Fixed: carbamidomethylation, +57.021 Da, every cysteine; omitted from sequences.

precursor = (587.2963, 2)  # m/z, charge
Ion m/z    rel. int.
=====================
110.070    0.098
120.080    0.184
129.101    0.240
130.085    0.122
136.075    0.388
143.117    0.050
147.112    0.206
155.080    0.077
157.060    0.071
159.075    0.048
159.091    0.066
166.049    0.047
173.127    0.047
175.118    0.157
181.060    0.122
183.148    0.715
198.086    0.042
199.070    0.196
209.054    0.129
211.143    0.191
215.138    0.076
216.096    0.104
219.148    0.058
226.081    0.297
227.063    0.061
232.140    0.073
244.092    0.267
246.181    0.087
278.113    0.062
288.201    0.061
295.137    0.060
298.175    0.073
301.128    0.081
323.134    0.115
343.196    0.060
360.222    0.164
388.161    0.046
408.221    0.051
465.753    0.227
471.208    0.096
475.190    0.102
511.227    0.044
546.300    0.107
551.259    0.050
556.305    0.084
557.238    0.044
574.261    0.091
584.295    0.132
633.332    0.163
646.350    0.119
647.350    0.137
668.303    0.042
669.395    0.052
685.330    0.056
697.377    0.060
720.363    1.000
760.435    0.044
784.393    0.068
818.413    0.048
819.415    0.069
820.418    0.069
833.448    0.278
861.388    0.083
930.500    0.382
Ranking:
- ENPISSWNVK (prob. 99%)
PTMs: none
Calculated mass: 1172.5826 Da
Precursor error: -3.9 ppm
Intensity explained: 61%
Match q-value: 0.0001
From protein: 2'-5'-oligoadenylate synthase-like protein (OASL, Q15646)
Species: Homo sapiens
Observed mass: 1172.578 Da
Order not fixed by the main ion series: E1-N2
Peak annotations:
* 129.101 = y1-H2O
* 130.085 = y1-NH3
* 147.112 = y1
* 159.091 = imm W
* 183.148 = PI-CO internal
* 211.143 = PI internal
* 216.096 = a2
* 226.081 = b2-H2O
* 227.063 = b2-NH3
* 244.092 = b2
* 246.181 = y2
* 298.175 = PIS internal
* 301.128 = WN internal
* 323.134 = b3-H2O
* 343.196 = y3-NH3
* 360.222 = y3
* 388.161 = SWN internal
* 408.221 = y7-H2O++
* 465.753 = y8++
* 475.190 = SSWN internal
* 546.300 = y4
* 633.332 = y5
* 685.330 = PISSWN internal
* 720.363 = y6
* 833.448 = y7
* 930.500 = y8

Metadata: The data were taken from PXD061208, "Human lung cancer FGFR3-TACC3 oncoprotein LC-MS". The sample was prepared from Homo sapiens. Sample conditions: strain: A549; material: cell lysate immunoprecipitate; extract: anti-FLAG immunoprecipitation. The proteins were cleaved with trypsin. Acquisition details: instrument Orbitrap Exploris 480, fragmentation HCD.